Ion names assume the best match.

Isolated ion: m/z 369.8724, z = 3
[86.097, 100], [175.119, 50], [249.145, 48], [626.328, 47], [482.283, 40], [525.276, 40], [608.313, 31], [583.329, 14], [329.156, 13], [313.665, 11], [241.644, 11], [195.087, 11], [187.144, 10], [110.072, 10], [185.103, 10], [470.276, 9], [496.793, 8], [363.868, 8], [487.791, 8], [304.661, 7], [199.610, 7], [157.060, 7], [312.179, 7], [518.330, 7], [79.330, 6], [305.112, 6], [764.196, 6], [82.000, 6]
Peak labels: {"L/I immonium": 86.097, "y1": 175.119, "b6": 626.328, "y4": 482.283, "b5": 525.276, "b6-H2O": 608.313, "y5": 583.329, "b3": 329.156, "b6²⁺": 313.665, "y4²⁺": 241.644, "int. GH": 195.087, "H immonium": 110.072, "y3²⁺": 185.103, "y9²⁺": 496.793, "precursor-H2O³⁺": 363.868, "y9-H2O²⁺": 487.791, "b6-H2O²⁺": 304.661, "y2": 312.179}
Best match: N(+0.98)GRPVTIGHR (very high)
Modifications: deamidation on N1 | Molecular formula: C46H78N18O14 | Precursor error: +0.8 ppm | Bond coverage: 7 of 9 | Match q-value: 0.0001 | Protein: Titin (PSYICH_LOCUS13344, A0A9P0D1M7) | Species: Psylliodes chrysocephalus | Stretches of unproven order: G2-R3, P4-V5

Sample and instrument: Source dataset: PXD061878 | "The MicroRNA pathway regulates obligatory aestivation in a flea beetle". Sample species: Psylliodes chrysocephalus. Sample conditions: material: whole body, adult females (pool of 4). Proteins were subjected to digestion with trypsin. Tandem mass spectra were obtained on Q Exactive by means of HCD fragmentation.